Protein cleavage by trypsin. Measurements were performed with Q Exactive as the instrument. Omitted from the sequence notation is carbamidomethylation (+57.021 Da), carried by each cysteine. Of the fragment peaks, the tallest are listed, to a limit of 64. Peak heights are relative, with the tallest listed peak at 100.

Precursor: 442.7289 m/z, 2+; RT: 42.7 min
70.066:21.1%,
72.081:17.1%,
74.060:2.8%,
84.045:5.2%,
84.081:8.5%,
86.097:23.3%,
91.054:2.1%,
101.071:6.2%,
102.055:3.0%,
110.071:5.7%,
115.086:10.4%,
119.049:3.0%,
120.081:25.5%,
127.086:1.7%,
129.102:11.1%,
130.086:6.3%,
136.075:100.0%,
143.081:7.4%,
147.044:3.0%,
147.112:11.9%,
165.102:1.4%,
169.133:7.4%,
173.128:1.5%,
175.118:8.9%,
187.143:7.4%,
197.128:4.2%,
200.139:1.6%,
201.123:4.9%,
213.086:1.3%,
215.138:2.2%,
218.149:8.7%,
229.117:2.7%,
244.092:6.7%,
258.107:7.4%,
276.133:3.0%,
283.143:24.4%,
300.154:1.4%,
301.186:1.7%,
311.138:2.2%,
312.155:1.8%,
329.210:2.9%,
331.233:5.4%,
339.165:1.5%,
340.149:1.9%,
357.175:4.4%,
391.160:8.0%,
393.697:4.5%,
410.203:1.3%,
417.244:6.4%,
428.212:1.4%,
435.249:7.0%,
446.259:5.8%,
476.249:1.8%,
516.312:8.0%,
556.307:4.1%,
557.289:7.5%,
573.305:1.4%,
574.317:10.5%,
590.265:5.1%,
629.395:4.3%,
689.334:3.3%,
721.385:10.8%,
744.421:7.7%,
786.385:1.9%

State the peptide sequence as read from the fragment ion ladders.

Neutral mass 883.443 Da (precursor m/z 442.7289, 2+).

For the y series, read from the C-terminus and start from water plus a proton (19.018):
y1 147.112: +128.094 = K
y2 218.149: +71.037 = A
y3 331.233: +113.084 = L/I
y4 446.259: +115.026 = D
y5 574.317: +128.058 = Q
y6 721.385: +147.068 = F
Remainder from the last y ion to MH+: 163.07 = Y

So the match is YFQDIAK, and its mass works out to 883.444 Da. Note that the steps do not separate L from I.

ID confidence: 0.99
Marked peaks: y1 147.112, y2 218.149, y3 331.233, y4 446.259, y5 574.317, y6 721.385, b2 311.138, y1-H2O 129.102, y1-NH3 130.086, y2-H2O 200.139, y2-NH3 201.123, y5-H2O 556.307, y5-NH3 557.289, a2 283.143, int. DI 229.117, int. QD 244.092, int. FQ 276.133, int. DIA 300.154, int. QDI 357.175, int. FQD 391.160, int. QDIA 428.212, immonium Q-NH3 84.045, immonium K-NH3 84.081, immonium L/I 86.097, immonium Q 101.071, immonium F 120.081, immonium Y 136.075